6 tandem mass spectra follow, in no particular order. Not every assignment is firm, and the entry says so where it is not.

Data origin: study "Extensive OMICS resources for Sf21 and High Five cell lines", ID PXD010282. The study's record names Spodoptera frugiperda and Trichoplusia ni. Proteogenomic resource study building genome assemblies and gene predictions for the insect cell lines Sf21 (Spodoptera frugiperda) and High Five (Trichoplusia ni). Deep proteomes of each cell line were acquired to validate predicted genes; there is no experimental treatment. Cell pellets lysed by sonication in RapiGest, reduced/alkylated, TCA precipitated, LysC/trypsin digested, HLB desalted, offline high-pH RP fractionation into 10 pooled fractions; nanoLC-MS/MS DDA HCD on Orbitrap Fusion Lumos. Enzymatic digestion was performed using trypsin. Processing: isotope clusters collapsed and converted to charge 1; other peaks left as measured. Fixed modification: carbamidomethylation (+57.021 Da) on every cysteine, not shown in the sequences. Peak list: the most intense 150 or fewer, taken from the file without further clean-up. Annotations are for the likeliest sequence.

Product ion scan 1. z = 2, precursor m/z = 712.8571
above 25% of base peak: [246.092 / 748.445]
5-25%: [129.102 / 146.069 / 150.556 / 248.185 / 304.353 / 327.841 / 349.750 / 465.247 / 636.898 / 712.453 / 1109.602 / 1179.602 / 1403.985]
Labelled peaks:
129.102 y1-H2O
246.092 b2
748.445 y6
1179.602 y10
Best match: MNASSWPMFLLK (possible)

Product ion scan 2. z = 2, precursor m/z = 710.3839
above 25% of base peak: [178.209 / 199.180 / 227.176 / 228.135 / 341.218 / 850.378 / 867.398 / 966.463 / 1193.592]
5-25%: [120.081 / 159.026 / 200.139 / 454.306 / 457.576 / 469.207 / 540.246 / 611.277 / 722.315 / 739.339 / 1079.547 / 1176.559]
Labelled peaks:
199.180 a2
200.139 int. LN-CO
227.176 b2
228.135 int. LN
341.218 b3
1079.547 y9
1176.559 y10-NH3
1193.592 y10
Best match: LLNDNELNIPHK (possible)

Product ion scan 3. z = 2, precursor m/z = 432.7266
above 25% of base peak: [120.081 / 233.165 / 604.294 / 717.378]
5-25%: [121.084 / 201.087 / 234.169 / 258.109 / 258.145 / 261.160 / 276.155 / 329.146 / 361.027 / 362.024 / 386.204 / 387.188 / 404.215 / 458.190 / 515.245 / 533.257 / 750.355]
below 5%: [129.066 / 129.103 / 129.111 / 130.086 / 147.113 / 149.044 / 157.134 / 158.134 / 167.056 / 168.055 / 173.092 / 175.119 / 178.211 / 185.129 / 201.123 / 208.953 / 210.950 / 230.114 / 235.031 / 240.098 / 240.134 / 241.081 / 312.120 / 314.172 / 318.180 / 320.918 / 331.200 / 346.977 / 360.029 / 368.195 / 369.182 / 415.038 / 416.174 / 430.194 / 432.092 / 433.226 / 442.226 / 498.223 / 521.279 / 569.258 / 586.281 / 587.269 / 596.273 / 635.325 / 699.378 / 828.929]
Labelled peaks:
120.081 immonium F
121.084 immonium F+i
129.103 y1-H2O
130.086 y1-NH3
147.113 y1
157.134 int. LA-CO
173.092 int. AE-CO
185.129 int. LA
201.087 int. AE
230.114 int. EQ-CO
233.165 a2
234.169 a2+i
240.098 int. EQ-H2O
258.109 int. EQ
258.145 y2-H2O
261.160 b2
276.155 y2
314.172 int. LAE
329.146 int. AEQ
386.204 y3-H2O
387.188 y3-NH3
404.215 y3
458.190 int. AEQE
515.245 y4-H2O
533.257 y4
586.281 y5-H2O
587.269 y5-NH3
604.294 y5
717.378 y6
Best match: FLAEQEK (probable)

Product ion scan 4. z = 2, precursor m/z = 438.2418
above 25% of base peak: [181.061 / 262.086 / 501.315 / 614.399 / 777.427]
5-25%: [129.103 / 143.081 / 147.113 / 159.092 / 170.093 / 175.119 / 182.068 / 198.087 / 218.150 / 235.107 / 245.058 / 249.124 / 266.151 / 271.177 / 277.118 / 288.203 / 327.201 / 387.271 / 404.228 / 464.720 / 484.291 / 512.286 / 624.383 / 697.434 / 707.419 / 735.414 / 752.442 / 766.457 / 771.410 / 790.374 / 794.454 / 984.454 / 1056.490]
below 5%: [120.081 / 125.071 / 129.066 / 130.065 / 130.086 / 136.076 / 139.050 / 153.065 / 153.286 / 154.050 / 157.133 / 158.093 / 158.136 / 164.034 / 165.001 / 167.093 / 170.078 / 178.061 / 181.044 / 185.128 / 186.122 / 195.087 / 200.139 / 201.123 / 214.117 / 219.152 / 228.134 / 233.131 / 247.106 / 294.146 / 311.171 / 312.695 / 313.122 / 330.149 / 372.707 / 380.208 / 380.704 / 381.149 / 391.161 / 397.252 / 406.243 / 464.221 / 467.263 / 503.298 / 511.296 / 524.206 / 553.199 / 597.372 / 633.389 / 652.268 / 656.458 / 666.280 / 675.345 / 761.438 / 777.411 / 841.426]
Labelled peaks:
158.093 y1-NH3
175.119 y1
186.122 int. NV-CO
198.087 b2-CH4SO
200.139 int. IN-CO
214.117 int. NV
228.134 int. IN
245.058 b2-NH3
262.086 b2
271.177 y2-NH3
288.203 y2
311.171 b3-CH4SO
327.201 int. INV
372.707 y6-NH3(2+)
387.271 y3
406.243 parent-CH4SO(2+)
484.291 y4-NH3
501.315 y4
597.372 y5-NH3
614.399 y5
697.434 y6-CH4SO
761.438 y6
Best match: NM[Oxidation]INVLR (confident)

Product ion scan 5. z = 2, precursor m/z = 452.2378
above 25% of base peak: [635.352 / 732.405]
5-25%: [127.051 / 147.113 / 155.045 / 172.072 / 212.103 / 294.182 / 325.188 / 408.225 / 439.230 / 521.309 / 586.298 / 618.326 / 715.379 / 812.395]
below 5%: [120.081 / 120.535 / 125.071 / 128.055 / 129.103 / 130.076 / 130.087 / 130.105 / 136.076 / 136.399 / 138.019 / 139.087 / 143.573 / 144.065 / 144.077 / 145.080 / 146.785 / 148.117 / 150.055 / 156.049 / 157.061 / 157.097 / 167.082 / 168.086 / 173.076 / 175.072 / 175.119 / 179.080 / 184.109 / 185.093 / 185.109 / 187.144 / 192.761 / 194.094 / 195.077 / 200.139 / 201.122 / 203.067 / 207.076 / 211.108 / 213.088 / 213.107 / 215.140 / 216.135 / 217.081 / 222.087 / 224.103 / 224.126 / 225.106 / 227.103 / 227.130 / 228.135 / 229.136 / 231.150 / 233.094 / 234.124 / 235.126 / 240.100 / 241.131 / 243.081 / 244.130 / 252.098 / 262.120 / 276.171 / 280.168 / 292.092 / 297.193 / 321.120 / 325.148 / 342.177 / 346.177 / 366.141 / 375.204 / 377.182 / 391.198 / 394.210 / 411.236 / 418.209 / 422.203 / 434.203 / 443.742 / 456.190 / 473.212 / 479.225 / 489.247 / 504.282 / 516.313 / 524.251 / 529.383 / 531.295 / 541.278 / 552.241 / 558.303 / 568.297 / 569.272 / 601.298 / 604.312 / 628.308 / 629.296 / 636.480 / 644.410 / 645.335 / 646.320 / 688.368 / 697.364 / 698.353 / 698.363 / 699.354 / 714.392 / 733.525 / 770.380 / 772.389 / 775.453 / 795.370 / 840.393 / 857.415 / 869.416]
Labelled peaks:
120.081 immonium F
129.103 y1-H2O
130.087 y1-NH3
130.105 y1-H2O+i
144.077 a2
145.080 a2+i
147.113 y1
148.117 y1+i
155.045 b2-NH3
156.049 b2-NH3+i
172.072 b2
173.076 b2+i
184.109 int. NP-CO
200.139 int. NI-CO
212.103 int. NP
213.107 int. NP+i
228.135 int. NI
229.136 int. NI+i
234.124 int. NF-CO
235.126 int. NF-CO+i
241.131 a3
252.098 b3-NH3
262.120 int. NF
276.171 y2-H2O
294.182 y2
325.188 int. PNI
342.177 int. NIN
366.141 b4-NH3
375.204 int. INF
391.198 y3-NH3
408.225 y3
439.230 int. NPNI
479.225 b5-NH3
489.247 int. NINF
504.282 y4-NH3
521.309 y4
586.298 int. PNINF
618.326 y5-NH3
635.352 y5
715.379 y6-NH3
732.405 y6
Best match: GNPNINFK (confident)

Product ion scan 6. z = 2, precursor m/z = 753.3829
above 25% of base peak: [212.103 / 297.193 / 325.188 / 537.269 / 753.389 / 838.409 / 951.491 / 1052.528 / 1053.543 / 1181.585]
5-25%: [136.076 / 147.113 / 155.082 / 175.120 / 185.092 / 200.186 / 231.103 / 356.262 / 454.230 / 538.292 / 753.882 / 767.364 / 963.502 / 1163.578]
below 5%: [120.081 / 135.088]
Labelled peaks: nothing assigned
Best match: unknown